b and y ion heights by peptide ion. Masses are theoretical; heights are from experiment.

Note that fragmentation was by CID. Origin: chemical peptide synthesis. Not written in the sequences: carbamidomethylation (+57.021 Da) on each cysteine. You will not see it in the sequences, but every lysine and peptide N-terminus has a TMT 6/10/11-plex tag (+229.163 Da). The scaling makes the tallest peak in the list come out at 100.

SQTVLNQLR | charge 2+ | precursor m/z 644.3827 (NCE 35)
288.203 8 [y2]
317.202 33 [b1]
322.198 1 [y5++]
416.262 10 [y3]
445.261 33 [b2]
530.305 22 [y4]
546.308 79 [b3]
645.377 1 [b4]
742.457 28 [y6]
758.461 100 [b5]
843.505 51 [y7]
872.504 44 [b6]
971.563 53 [y8]
1000.562 60 [b7]
1113.646 59 [b8]

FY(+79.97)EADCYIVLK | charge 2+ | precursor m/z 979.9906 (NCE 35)
376.276 49 [y1]
377.239 14 [b1]
432.791 3 [y5++]
489.360 34 [y2]
512.807 2 [y6++]
570.320 3 [y7++]
588.428 33 [y3]
605.839 4 [y8++]
620.268 9 [b2]
670.360 2 [y9++]
701.512 19 [y4]
749.311 20 [b3]
791.875 8 [y10++]
820.348 16 [b4]
864.576 15 [y5]
935.375 100 [b5]
1024.606 52 [y6]
1095.406 9 [b6]
1139.633 14 [y7]
1210.670 17 [y8]
1258.469 19 [b7]
1339.713 8 [y9]
1371.553 31 [b8]
1470.621 29 [b9]
1582.743 10 [y10]
1583.705 26 [b10]

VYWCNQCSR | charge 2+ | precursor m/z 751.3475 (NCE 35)
262.151 2 [y2]
329.239 37 [b1]
422.182 4 [y3]
492.302 39 [b2]
550.240 6 [y4]
587.232 1 [y8++]
664.283 15 [y5]
678.381 28 [b3]
824.314 32 [y6]
838.412 23 [b4]
952.455 16 [b5]
1010.393 49 [y7]
1080.513 19 [b6]
1173.456 100 [y8]
1240.544 7 [b7]
1327.576 9 [b8]

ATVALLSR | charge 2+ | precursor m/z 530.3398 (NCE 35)
175.119 23 [y1]
244.663 2 [y4++]
262.151 4 [y2]
301.207 22 [b1]
375.235 6 [y3]
402.255 18 [b2]
488.319 14 [y4]
501.323 27 [b3]
559.356 19 [y5]
572.361 51 [b4]
658.425 19 [y6]
685.445 100 [b5]
759.472 48 [y7]
798.529 52 [b6]
885.561 39 [b7]

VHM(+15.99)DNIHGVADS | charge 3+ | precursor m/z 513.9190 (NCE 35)
221.077 8 [y2]
233.652 4 [b2++]
292.114 2 [y3]
307.170 6 [b3++]
329.239 4 [b1]
421.705 4 [b5++]
448.204 4 [y5]
464.212 2 [y9++]
466.298 17 [b2]
537.730 4 [y10++]
546.777 15 [b7++]
575.287 17 [b8++]
585.263 4 [y6]
624.821 60 [b9++]
660.340 63 [b10++]
698.347 2 [y7]
717.854 100 [b11++]
728.360 4 [b4]
812.390 2 [y8]
927.417 2 [y9]
955.487 4 [b6]

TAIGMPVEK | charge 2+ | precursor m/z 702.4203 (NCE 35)
331.218 20 [b1]
351.223 2 [y4++]
376.276 52 [y1]
402.255 52 [b2]
505.318 38 [y2]
515.339 59 [b3]
572.361 96 [b4]
604.387 8 [y3]
800.454 3 [b6]
832.480 18 [y5]
889.501 100 [y6]
899.522 11 [b7]
1002.586 26 [y7]
1028.565 25 [b8]
1073.623 25 [y8]